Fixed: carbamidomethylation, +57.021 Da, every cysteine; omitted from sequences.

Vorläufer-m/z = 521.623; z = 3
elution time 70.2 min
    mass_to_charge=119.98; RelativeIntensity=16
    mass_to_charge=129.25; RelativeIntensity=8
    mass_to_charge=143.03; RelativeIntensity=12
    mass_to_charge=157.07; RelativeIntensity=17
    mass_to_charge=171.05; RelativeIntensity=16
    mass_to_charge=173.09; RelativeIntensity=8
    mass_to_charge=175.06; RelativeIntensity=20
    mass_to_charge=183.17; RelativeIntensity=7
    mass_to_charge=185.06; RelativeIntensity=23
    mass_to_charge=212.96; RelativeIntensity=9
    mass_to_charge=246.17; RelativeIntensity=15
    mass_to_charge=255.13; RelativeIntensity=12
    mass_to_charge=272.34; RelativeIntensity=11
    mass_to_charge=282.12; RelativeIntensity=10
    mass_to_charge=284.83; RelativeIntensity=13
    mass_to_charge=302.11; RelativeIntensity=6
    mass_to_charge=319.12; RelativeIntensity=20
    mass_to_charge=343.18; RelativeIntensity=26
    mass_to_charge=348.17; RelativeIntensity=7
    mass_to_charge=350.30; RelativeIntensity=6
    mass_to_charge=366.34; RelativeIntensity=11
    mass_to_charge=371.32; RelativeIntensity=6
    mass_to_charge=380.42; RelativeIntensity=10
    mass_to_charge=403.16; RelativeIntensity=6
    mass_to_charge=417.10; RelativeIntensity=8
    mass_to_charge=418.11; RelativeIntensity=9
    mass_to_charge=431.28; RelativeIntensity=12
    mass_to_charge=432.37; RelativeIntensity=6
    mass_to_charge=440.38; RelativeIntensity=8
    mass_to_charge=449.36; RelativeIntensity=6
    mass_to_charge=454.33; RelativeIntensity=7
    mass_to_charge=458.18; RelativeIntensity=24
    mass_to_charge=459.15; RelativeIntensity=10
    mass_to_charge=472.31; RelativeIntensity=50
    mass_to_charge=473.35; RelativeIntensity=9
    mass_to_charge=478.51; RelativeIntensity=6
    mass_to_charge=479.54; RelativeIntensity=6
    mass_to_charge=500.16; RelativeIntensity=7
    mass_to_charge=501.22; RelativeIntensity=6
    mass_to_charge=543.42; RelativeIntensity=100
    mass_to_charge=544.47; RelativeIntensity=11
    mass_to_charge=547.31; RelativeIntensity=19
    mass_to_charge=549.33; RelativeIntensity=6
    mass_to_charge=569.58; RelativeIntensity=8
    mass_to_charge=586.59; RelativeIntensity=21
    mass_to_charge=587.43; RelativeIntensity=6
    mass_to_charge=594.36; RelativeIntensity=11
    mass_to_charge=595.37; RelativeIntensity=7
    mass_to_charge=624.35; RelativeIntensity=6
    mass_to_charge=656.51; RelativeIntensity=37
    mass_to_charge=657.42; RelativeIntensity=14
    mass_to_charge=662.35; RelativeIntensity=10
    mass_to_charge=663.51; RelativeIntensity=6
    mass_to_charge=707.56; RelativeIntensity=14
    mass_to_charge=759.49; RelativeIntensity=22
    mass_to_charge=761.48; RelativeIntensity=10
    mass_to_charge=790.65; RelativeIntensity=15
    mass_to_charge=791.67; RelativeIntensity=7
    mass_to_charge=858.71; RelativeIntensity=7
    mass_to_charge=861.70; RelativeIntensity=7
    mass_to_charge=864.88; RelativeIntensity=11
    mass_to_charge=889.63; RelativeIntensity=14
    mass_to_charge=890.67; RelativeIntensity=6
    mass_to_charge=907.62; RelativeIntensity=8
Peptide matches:
1) IDHLDITVLAEAPR (firm, 99%)
Modifications: none
Matched intensity: 42%
Source protein: Bifunctional enzyme IspD/IspF (ispDF, A0AAX3WBI1)
Position in protein: 361-374
Order taken from the database: I1-H3, L4-D5, T7-V8, A12-P13
Fragment annotation:
    mass_to_charge=119.98; RelativeIntensity=16; label=?
    mass_to_charge=129.25; RelativeIntensity=8; label=?
    mass_to_charge=143.03; RelativeIntensity=12; label=?
    mass_to_charge=157.07; RelativeIntensity=17; label=y_1-H2O
    mass_to_charge=171.05; RelativeIntensity=16; label=?
    mass_to_charge=173.09; RelativeIntensity=8; label=?
    mass_to_charge=175.06; RelativeIntensity=20; label=y_1
    mass_to_charge=183.17; RelativeIntensity=7; label=?
    mass_to_charge=185.06; RelativeIntensity=23; label=?
    mass_to_charge=212.96; RelativeIntensity=9; label=?
    mass_to_charge=246.17; RelativeIntensity=15; label=?
    mass_to_charge=255.13; RelativeIntensity=12; label=y_2-NH3
    mass_to_charge=272.34; RelativeIntensity=11; label=y_2 or y_5 2+
    mass_to_charge=282.12; RelativeIntensity=10; label=?
    mass_to_charge=284.83; RelativeIntensity=13; label=?
    mass_to_charge=302.11; RelativeIntensity=6; label=?
    mass_to_charge=319.12; RelativeIntensity=20; label=?
    mass_to_charge=343.18; RelativeIntensity=26; label=y_3
    mass_to_charge=348.17; RelativeIntensity=7; label=b_3-H2O
    mass_to_charge=350.30; RelativeIntensity=6; label=?
    mass_to_charge=366.34; RelativeIntensity=11; label=b_3
    mass_to_charge=371.32; RelativeIntensity=6; label=?
    mass_to_charge=380.42; RelativeIntensity=10; label=?
    mass_to_charge=403.16; RelativeIntensity=6; label=?
    mass_to_charge=417.10; RelativeIntensity=8; label=?
    mass_to_charge=418.11; RelativeIntensity=9; label=?
    mass_to_charge=431.28; RelativeIntensity=12; label=?
    mass_to_charge=432.37; RelativeIntensity=6; label=?
    mass_to_charge=440.38; RelativeIntensity=8; label=?
    mass_to_charge=449.36; RelativeIntensity=6; label=?
    mass_to_charge=454.33; RelativeIntensity=7; label=?
    mass_to_charge=458.18; RelativeIntensity=24; label=?
    mass_to_charge=459.15; RelativeIntensity=10; label=?
    mass_to_charge=472.31; RelativeIntensity=50; label=y_4
    mass_to_charge=473.35; RelativeIntensity=9; label=y_4 isotope
    mass_to_charge=478.51; RelativeIntensity=6; label=?
    mass_to_charge=479.54; RelativeIntensity=6; label=?
    mass_to_charge=500.16; RelativeIntensity=7; label=?
    mass_to_charge=501.22; RelativeIntensity=6; label=?
    mass_to_charge=543.42; RelativeIntensity=100; label=y_5
    mass_to_charge=544.47; RelativeIntensity=11; label=y_5 isotope
    mass_to_charge=547.31; RelativeIntensity=19; label=?
    mass_to_charge=549.33; RelativeIntensity=6; label=?
    mass_to_charge=569.58; RelativeIntensity=8; label=?
    mass_to_charge=586.59; RelativeIntensity=21; label=?
    mass_to_charge=587.43; RelativeIntensity=6; label=?
    mass_to_charge=594.36; RelativeIntensity=11; label=b_5
    mass_to_charge=595.37; RelativeIntensity=7; label=?
    mass_to_charge=624.35; RelativeIntensity=6; label=?
    mass_to_charge=656.51; RelativeIntensity=37; label=y_6
    mass_to_charge=657.42; RelativeIntensity=14; label=y_6 isotope
    mass_to_charge=662.35; RelativeIntensity=10; label=?
    mass_to_charge=663.51; RelativeIntensity=6; label=?
    mass_to_charge=707.56; RelativeIntensity=14; label=b_6
    mass_to_charge=759.49; RelativeIntensity=22; label=?
    mass_to_charge=761.48; RelativeIntensity=10; label=?
    mass_to_charge=790.65; RelativeIntensity=15; label=?
    mass_to_charge=791.67; RelativeIntensity=7; label=?
    mass_to_charge=858.71; RelativeIntensity=7; label=?
    mass_to_charge=861.70; RelativeIntensity=7; label=?
    mass_to_charge=864.88; RelativeIntensity=11; label=?
    mass_to_charge=889.63; RelativeIntensity=14; label=?
    mass_to_charge=890.67; RelativeIntensity=6; label=?
    mass_to_charge=907.62; RelativeIntensity=8; label=b_8

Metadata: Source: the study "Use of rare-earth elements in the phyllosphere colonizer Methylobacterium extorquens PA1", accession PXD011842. Sample origin: Methylorubrum extorquens PA1. Conditions of this sample: strain: PA1; material: bacterial cells. Digestion enzyme: trypsin. These are HCD spectra acquired on Orbitrap Fusion. The fragment scans are low resolution (about ±0.5 m/z).